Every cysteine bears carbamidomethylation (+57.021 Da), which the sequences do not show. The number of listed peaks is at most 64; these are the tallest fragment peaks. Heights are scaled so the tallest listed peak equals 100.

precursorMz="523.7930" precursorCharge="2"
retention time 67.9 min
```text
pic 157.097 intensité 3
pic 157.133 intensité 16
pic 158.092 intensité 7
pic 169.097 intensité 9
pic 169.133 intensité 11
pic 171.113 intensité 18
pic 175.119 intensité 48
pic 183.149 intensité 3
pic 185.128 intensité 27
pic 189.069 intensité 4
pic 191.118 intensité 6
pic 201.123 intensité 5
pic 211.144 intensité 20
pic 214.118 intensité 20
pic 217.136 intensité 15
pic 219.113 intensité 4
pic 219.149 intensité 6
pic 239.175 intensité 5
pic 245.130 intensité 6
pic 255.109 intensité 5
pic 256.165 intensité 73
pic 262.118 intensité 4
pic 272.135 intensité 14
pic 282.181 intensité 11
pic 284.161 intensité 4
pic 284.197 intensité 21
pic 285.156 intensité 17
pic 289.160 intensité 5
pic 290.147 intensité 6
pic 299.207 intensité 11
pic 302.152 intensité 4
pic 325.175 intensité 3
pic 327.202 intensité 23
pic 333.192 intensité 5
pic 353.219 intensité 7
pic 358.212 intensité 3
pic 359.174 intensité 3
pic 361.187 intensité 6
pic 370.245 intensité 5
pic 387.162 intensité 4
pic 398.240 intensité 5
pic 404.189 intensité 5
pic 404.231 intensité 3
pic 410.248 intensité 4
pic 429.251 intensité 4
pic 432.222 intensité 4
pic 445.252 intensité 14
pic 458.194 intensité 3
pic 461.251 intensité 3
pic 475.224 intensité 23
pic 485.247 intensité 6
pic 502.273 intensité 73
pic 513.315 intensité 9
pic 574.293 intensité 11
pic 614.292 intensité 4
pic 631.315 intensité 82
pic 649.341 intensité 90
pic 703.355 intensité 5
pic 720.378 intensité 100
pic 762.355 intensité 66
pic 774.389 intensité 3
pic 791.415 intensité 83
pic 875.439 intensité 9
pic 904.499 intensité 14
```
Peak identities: 175.119 [y1 +R], 289.160 [y2 +N], 445.252 [y4 +GV], 502.273 [y5 +G], 649.341 [y6 +F], 325.175 [y6++], 720.378 [y7 +A], 791.415 [y8 +A], 904.499 [y9 +L], 256.165 [b3 +AAL], 327.202 [b4 +A], 398.240 [b5 +A], 158.092 [y1-NH3], 272.135 [y2-NH3], 485.247 [y5-NH3], 703.355 [y7-NH3], 774.389 [y8-NH3], 299.207 [a4], 370.245 [a5], 157.097 [GV internal], 157.133 [AL-CO internal], 185.128 [AL internal], 191.118 [AF-CO internal], 214.118 [VN internal], 219.113 [AF internal], 262.118 [FGG internal], 361.187 [FGGV internal]
Leading candidate: AALAAFGGVNR
Conf.: 99%
Matched intensity: 61%; Protein's organism: Ruegeria pomeroyi; Residues the ladder does not order: G8-V9
Probably co-isolated: GLIMGVANDR/2 at m/z 523.28, with 171.113 [b2], 284.197 [b3], 290.147 [y2], 404.189 [y3], 475.224 [y4], 574.293 [y5], 631.315 [y6], 762.355 [y7], 875.439 [y8]

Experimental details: Species listed for the study: Alteromonas macleodii and Ruegeria pomeroyi DSS-3. Two copiotrophic marine bacteria, Ruegeria pomeroyi DSS-3 and Alteromonas macleodii MIT1002, were grown in batch culture on glucose, acetate, or both at equal carbon equivalents. Growth, uptake, respiration and gene and protein expression were followed through the growth cycle to understand determinants of bacterial growth and carbon use efficiency. Proteomes of biological triplicates were measured by label-free LC-MS/MS. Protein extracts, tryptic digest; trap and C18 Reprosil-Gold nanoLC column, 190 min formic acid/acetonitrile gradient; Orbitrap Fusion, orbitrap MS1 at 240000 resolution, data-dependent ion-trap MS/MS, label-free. Cleavage enzyme: trypsin. Measurements were performed with Orbitrap Fusion as the instrument.